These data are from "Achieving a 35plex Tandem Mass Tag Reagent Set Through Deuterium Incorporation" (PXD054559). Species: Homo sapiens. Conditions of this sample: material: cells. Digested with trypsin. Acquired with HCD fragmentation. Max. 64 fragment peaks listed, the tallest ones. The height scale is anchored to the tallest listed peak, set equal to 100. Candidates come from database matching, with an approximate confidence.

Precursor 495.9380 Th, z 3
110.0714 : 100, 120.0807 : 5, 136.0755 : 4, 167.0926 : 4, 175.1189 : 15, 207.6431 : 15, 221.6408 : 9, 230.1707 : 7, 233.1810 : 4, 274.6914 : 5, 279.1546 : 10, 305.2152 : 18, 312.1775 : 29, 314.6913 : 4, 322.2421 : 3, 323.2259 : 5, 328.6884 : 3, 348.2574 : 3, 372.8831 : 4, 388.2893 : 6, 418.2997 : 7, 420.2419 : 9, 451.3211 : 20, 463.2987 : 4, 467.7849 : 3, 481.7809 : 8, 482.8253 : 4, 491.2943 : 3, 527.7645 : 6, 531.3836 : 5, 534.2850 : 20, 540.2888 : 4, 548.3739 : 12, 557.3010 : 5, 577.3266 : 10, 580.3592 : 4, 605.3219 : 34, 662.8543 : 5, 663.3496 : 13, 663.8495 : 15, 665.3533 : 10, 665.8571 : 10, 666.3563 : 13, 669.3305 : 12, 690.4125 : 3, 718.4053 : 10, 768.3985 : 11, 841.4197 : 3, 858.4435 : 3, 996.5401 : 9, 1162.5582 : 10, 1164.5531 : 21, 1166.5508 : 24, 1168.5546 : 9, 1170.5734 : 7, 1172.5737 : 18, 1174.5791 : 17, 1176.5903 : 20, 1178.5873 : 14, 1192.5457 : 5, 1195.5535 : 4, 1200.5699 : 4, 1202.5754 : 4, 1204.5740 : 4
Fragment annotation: 175.1189 (y1); 312.1775 (y2); 540.2888 (y4); 669.3305 (y5); 768.3985 (y6); 420.2419 (b1); 534.2850 (b2); 605.3219 (b3); 718.4053 (b4); 577.3266 (a3); 690.4125 (a4); 110.0714 (imm(H)); 305.2152 (whole tag)
Sequences that fit:
1) (+304.21)-DNALVELDHR (confidence 99%)
Modified residues: a TMTpro tag on the N-terminus; Formula: C57[13C]7H105N17[15N]2O21; Calculated monoisotopic mass: 1484.7908 Da; Precursor mass error: +0.9 ppm; Share of listed intensity explained: 40%; Bonds covered: 8 of 9; Source protein: Phospholipase DDHD1 (DDHD1, Q8NEL9); Taxon: Homo sapiens